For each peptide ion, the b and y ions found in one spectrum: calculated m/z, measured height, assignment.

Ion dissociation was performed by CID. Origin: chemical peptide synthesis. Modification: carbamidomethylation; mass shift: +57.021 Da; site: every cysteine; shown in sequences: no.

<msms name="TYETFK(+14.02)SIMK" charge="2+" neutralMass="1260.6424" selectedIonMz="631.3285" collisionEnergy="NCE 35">
<Mz>265.118 278.153 384.228 391.237 392.697 394.161 434.752 436.213 478.269 492.755 495.209 499.273 558.276 580.805 620.380 642.277 767.448 784.388 868.496 871.420 984.504 997.539 1115.544 1160.602</Mz>
<h>31.0 22.0 4.0 4.0 3.0 13.0 13.0 1.0 21.0 7.0 8.0 65.0 6.0 24.0 27.0 7.0 34.0 5.0 72.0 16.0 54.0 100.0 70.0 1.0</h>
<ion>"b2" "y2" "y6^2" "y3" "b6^2" "b3" "y7^2" "b7^2" "y4" "b8^2" "b4" "y8^2" "b9^2" "y9^2" "y5" "b5" "y6" "b6" "y7" "b7" "b8" "y8" "b9" "y9"</ion>
</msms>

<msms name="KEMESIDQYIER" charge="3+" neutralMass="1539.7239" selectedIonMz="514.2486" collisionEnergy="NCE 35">
<Mz>175.119 209.126 258.145 290.658 303.134 304.162 354.687 359.676 389.185 412.201 417.246 468.743 481.218 518.228 562.750 576.780 580.309 605.260 619.292 642.300 683.813 706.822 708.367 718.344 823.394 833.371 961.430 1124.493</Mz>
<h>8.0 5.0 2.0 9.0 2.0 27.0 11.0 7.0 8.0 39.0 100.0 5.0 40.0 5.0 41.0 4.0 60.0 27.0 17.0 15.0 9.0 19.0 20.0 40.0 22.0 12.0 10.0 4.0</h>
<ion>"y1" "y3^2" "b2" "y4^2" "b5^2" "y2" "y5^2" "b6^2" "b3" "y6^2" "y3" "y7^2" "b8^2" "b4" "b9^2" "y9^2" "y4" "b5" "b10^2" "y10^2" "b11^2" "y11^2" "y5" "b6" "y6" "b7" "b8" "b9"</ion>
</msms>

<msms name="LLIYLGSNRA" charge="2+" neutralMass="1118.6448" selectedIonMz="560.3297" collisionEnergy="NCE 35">
<Mz>227.175 246.156 309.172 340.259 360.199 447.231 503.323 504.252 515.806 616.407 617.337 673.428 760.460 780.400 874.503 893.484 1006.568</Mz>
<h>27.0 4.0 1.0 14.0 9.0 55.0 39.0 100.0 79.0 54.0 48.0 12.0 35.0 47.0 9.0 42.0 1.0</h>
<ion>"b2" "y2" "y6^2" "b3" "y3" "y4" "b4" "y5" "b9^2" "b5" "y6" "b6" "b7" "y7" "b8" "y8" "y9"</ion>
</msms>

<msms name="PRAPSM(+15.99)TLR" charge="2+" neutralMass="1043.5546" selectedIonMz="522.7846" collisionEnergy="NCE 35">
<Mz>254.161 474.258 791.408 870.450</Mz>
<h>100.0 100.0 100.0 50.0</h>
<ion>"b2" "y8^2" "y7" "b8"</ion>
</msms>

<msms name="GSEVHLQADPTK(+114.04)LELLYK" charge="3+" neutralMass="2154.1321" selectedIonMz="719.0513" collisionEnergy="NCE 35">
<Mz>255.619 310.176 423.260 469.222 510.231 510.808 536.344 561.332 568.273 609.858 623.315 665.387 667.372 689.341 702.890 745.884 751.373 766.920 778.471 810.405 822.410 823.462 866.947 891.991 923.489 937.437 941.525 1005.021 1006.047 1020.609 1121.656 1135.538 1218.709</Mz>
<h>1.0 5.0 4.0 2.0 4.0 4.0 5.0 1.0 2.0 100.0 6.0 9.0 11.0 7.0 3.0 1.0 5.0 2.0 13.0 2.0 6.0 7.0 3.0 9.0 9.0 57.0 2.0 9.0 3.0 5.0 1.0 2.0 2.0</h>
<ion>"b5^2" "y2" "y3" "b9^2" "b5" "y7^2" "y4" "y8^2" "b11^2" "y9^2" "b6" "y5" "y10^2" "b12^2" "y11^2" "b13^2" "b7" "y12^2" "y6" "b14^2" "b8" "y13^2" "b15^2" "y14^2" "b16^2" "b9" "y15^2" "b17^2" "y16^2" "y7" "y8" "b11" "y9"</ion>
</msms>

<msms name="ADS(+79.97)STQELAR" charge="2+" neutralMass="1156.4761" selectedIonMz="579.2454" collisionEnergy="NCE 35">
<Mz>175.119 187.071 246.156 308.674 354.070 359.240 402.714 441.102 486.213 488.283 542.149 543.727 616.341 670.208 717.389 799.251 804.421 912.335 971.419 983.372</Mz>
<h>24.0 12.0 64.0 3.0 25.0 54.0 1.0 2.0 26.0 100.0 12.0 28.0 53.0 16.0 54.0 12.0 40.0 13.0 20.0 23.0</h>
<ion>"y1" "b2" "y2" "y5^2" "b3" "y3" "y7^2" "b4" "y8^2" "y4" "b5" "y9^2" "y5" "b6" "y6" "b7" "y7" "b8" "y8" "b9"</ion>
</msms>

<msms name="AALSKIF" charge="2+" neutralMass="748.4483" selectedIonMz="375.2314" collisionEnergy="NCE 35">
<Mz>143.081 166.086 256.166 279.170 304.194 339.713 343.198 407.265 471.293 494.297 584.377 607.381 678.419</Mz>
<h>28.0 10.0 12.0 2.0 29.0 5.0 4.0 5.0 2.0 36.0 16.0 100.0 3.0</h>
<ion>"b2" "y1" "b3" "y2" "y5^2" "y6^2" "b4" "y3" "b5" "y4" "b6" "y5" "y6"</ion>
</msms>

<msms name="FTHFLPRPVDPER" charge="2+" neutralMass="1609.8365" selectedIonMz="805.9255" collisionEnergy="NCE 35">
<Mz>401.214 533.251 646.335 681.867 712.362 899.489 965.516 1210.637 1436.732</Mz>
<h>70.0 1.0 2.0 1.0 2.0 1.0 1.0 100.0 3.0</h>
<ion>"y3" "b4" "b5" "y11^2" "y6" "b7" "y8" "b10" "b12"</ion>
</msms>

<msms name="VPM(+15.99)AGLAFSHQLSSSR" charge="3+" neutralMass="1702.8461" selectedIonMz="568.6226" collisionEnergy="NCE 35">
<Mz>407.712 436.215 451.228 514.255 524.762 549.299 560.281 578.284 585.307 616.823 634.826 645.333 677.358 678.342 680.852 754.370 803.412</Mz>
<h>13.3 26.7 6.7 66.6 13.3 40.0 33.3 20.0 6.7 6.7 13.3 33.3 26.7 13.3 80.0 100.0 33.3</h>
<ion>"y7^2" "y4" "y8^2" "b10^2" "y9^2" "y5" "y10^2" "b11^2" "b6" "y11^2" "b12^2" "y12^2" "y6" "b13^2" "y13^2" "y14^2" "b8"</ion>
</msms>

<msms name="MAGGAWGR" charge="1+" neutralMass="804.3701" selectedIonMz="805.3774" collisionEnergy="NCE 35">
<Mz>232.140 260.106 317.128 388.165 418.220 489.257 546.278 574.244 603.300 631.266 674.337</Mz>
<h>15.0 4.0 9.0 30.0 43.0 35.0 63.0 100.0 81.0 63.0 20.0</h>
<ion>"y2" "b3" "b4" "b5" "y3" "y4" "y5" "b6" "y6" "b7" "y7"</ion>
</msms>

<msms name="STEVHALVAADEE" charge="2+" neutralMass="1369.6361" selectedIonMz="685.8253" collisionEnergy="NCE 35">
<Mz>277.103 313.151 318.130 369.693 392.130 417.198 419.227 454.745 463.167 477.730 490.264 527.264 534.204 547.777 554.257 591.786 612.299 625.294 633.273 642.309 738.378 746.357 817.394 837.446 908.484 954.453 979.521 1053.521 1094.548 1182.564 1223.590</Mz>
<h>6.0 5.0 2.0 1.0 19.0 2.0 2.0 3.0 17.0 2.0 5.0 3.0 57.0 12.0 12.0 5.0 47.0 7.0 29.0 8.0 27.0 3.0 3.0 100.0 58.0 7.0 65.0 3.0 22.0 2.0 10.0</h>
<ion>"y2" "b6^2" "b3" "b7^2" "y3" "b4" "b8^2" "b9^2" "y4" "y9^2" "b10^2" "y10^2" "y5" "b11^2" "b5" "y11^2" "b12^2" "b6" "y6" "y12^2" "b7" "y7" "y8" "b8" "b9" "y9" "b10" "y10" "b11" "y11" "b12"</ion>
</msms>